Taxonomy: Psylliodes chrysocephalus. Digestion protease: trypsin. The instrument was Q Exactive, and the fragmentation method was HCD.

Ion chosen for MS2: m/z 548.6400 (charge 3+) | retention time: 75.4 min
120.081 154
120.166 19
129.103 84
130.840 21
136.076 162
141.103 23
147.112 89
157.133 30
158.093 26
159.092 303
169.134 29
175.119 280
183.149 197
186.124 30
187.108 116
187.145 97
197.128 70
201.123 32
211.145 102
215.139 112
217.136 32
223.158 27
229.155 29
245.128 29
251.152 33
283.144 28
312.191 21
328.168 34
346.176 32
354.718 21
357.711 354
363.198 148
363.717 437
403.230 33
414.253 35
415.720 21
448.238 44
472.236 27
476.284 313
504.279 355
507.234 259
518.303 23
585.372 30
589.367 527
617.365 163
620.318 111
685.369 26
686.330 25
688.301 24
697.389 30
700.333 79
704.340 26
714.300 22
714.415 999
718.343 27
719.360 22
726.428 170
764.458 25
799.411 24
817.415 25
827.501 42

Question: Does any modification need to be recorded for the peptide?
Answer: Negative.

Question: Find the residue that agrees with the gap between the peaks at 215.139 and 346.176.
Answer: The two peaks differ by 131.037; this matches methionine (M), residue mass 131.040.

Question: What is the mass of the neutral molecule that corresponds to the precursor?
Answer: A neutral mass of 1642.898 Da follows from (m/z − 1.00728) × 3.

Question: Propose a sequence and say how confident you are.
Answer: ITMLDGSVLPITIDR (prob. 0.99)

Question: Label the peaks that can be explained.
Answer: 175.119 y1, 403.230 y3, 504.279 y4, 617.365 y5, 714.415 y6, 357.711 y6++, 827.501 y7, 414.253 y7++, 215.139 b2, 346.176 b3, 718.343 b7, 817.415 b8, 158.093 y1-NH3, 697.389 y6-NH3, 197.128 b2-H2O, 328.168 b3-H2O, 700.333 b7-H2O, 799.411 b8-H2O, 187.145 a2, 183.149 LP-CO internal, 187.108 SV internal, 211.145 LP internal, 312.191 PIT internal

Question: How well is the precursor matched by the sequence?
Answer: Theoretical m/z 548.6394; mass error +1.1 ppm.

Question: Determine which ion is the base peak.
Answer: The identity of the m/z 714.415 peak is y6: the last 6 residues (PITIDR), charge 1+.